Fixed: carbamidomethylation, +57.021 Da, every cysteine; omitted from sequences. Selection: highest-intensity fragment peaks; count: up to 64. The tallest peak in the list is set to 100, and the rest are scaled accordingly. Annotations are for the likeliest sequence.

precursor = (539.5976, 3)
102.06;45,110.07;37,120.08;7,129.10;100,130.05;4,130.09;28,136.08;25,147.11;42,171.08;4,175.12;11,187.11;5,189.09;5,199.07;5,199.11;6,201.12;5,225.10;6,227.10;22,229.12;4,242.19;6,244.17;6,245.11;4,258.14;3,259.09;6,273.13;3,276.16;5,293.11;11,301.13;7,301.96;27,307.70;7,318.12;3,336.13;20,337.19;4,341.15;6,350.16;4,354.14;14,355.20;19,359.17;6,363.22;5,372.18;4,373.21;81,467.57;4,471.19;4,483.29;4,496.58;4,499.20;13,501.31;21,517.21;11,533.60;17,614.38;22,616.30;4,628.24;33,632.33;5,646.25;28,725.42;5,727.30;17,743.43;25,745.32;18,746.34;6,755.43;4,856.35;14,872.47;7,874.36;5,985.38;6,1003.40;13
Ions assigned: 147.11 -> y1+ | 276.16 -> y2+ | 373.21 -> y3+ | 187.11 -> y3++ | 501.31 -> y4+ | 614.38 -> y5+ | 307.70 -> y5++ | 743.43 -> y6+ | 872.47 -> y7+ | 632.33 -> y10++ | 467.57 -> y11+++ | 354.14 -> b3+ | 517.21 -> b4+ | 646.25 -> b5+ | 745.32 -> b6+ | 874.36 -> b7+ | 1003.40 -> b8+ | 129.10 -> y1-H2O+ | 130.09 -> y1-NH3+ | 258.14 -> y2-H2O+ | 355.20 -> y3-H2O+ | 483.29 -> y4-H2O+ | 725.42 -> y6-H2O+ | 363.22 -> y6-H2O++ | 199.07 -> b2-H2O+ | 336.13 -> b3-H2O+ | 499.20 -> b4-H2O+ | 628.24 -> b5-H2O+ | 727.30 -> b6-H2O+ | 856.35 -> b7-H2O+ | 985.38 -> b8-H2O+ | 102.06 -> a1+ | 189.09 -> a2+ | 533.60 -> prec-H2O+++ | 199.11 -> internal-PE-CO | 201.12 -> internal-EV-CO | 225.10 -> internal-SH | 227.10 -> internal-PE | 229.12 -> internal-EV | 242.19 -> internal-LK | 259.09 -> internal-EE | 273.13 -> internal-HY-CO | 293.11 -> internal-YE | 301.13 -> internal-HY | 372.18 -> internal-EEL | 110.07 -> H immonium | 136.08 -> Y immonium
Best hit: ESHYEVEELKPEK - 99%
Mass error: -1.2 ppm; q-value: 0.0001; Protein match: Protein ETHYLENE INSENSITIVE 3 (EIN3, O24606); Species: Arabidopsis thaliana; Precursor neutral mass: 1615.771 Da

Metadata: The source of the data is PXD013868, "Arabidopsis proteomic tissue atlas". Sample from Arabidopsis thaliana. Experimental condition: strain: Columbia-0; genotype: wild type. Digest: trypsin. MS2 spectra: HCD, acquired on Q Exactive HF.